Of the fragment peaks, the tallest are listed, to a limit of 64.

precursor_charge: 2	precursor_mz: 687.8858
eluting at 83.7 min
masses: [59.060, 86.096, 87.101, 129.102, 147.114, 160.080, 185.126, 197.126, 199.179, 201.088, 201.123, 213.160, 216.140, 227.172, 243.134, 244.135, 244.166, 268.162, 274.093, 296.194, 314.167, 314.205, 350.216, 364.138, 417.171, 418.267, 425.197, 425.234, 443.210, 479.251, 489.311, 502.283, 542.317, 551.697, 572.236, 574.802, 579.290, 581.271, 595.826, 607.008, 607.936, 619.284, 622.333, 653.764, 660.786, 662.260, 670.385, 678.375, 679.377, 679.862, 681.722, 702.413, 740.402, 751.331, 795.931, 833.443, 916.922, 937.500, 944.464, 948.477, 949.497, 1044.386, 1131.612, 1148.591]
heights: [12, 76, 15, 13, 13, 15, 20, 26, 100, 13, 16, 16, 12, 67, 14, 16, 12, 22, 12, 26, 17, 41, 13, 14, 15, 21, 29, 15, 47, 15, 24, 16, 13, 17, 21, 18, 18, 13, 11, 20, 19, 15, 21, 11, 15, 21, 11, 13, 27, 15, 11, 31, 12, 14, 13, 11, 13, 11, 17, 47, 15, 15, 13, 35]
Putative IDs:
1. LISLDMGSLVAGAK (0.90)
PTMs: none | Chemical formula: C60H107N15O19S | Monoisotopic mass: 1373.7588 Da | Precursor error: -1.3 ppm | Intensity explained: 44% | Backbone bonds with an ion: 6 of 13 | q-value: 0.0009 | Neutral mass: 1373.757 Da
Peaks accounted for: imm. L/I = 86.096 | imm. L/I M+1 = 87.101 | y1-H2O = 129.102 | y1 = 147.114 | a2 = 199.179 | y2-NH3 = 201.123 | internal LV = 213.160 | b2 = 227.172 | b3-H2O = 296.194 | b3 = 314.205 | b5 = 542.317 | y12 2+ = 574.802 | y13-H2O 2+ = 622.333 | prec-NH3 2+ = 679.377 | y8 = 702.413 | y9 = 833.443 | y10 = 948.477 | y12 = 1148.591

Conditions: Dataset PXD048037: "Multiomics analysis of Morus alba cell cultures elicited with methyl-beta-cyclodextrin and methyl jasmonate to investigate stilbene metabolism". The analysed material came from Morus alba. Sample conditions: material: suspension culture cells; extract: total protein, phenol extraction, tryptic digest. Protease for the digest: trypsin. Fragmentation: CID; instrument: 6550 iFunnel Q-TOF LC/MS.